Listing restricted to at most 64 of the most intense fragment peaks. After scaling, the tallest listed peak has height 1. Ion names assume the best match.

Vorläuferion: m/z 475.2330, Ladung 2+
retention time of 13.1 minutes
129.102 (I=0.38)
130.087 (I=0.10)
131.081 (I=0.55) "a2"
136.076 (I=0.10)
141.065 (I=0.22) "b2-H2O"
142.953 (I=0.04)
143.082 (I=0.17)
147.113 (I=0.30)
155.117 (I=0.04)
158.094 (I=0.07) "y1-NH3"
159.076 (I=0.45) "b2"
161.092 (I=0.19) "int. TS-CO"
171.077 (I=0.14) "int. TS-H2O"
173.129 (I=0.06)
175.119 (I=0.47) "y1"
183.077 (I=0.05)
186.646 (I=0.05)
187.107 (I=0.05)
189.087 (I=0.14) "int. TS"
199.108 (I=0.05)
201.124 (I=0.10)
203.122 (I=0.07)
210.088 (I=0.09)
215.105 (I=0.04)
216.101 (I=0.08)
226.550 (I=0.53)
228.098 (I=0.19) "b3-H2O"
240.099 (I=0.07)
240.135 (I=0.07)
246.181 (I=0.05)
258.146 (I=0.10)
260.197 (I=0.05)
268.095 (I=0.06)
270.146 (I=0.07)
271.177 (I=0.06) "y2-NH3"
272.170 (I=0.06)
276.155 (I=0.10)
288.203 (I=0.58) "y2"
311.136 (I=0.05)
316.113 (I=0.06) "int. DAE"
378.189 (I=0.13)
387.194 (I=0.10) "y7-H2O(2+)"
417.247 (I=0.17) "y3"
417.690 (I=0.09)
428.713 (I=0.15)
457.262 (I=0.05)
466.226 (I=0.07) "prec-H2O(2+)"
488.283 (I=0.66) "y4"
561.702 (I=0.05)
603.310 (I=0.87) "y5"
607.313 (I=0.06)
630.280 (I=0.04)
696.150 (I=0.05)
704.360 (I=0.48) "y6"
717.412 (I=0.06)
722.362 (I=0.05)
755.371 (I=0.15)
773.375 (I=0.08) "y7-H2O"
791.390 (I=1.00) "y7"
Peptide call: GTSTDAEIR (confidence 99%)
Modifications: none
Precursor error: +0.2 ppm
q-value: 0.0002
Protein match: Mitochondrial carrier (FOMPIDRAFT_1036649, S8FH32)
Residues: 239-247
Order not shown by the fragments: G1-T2

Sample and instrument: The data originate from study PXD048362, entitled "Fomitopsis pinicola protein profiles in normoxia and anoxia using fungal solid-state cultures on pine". organism=Fomitopsis pinicola. Proteins were digested with trypsin. MS instrument: Orbitrap Exploris 480.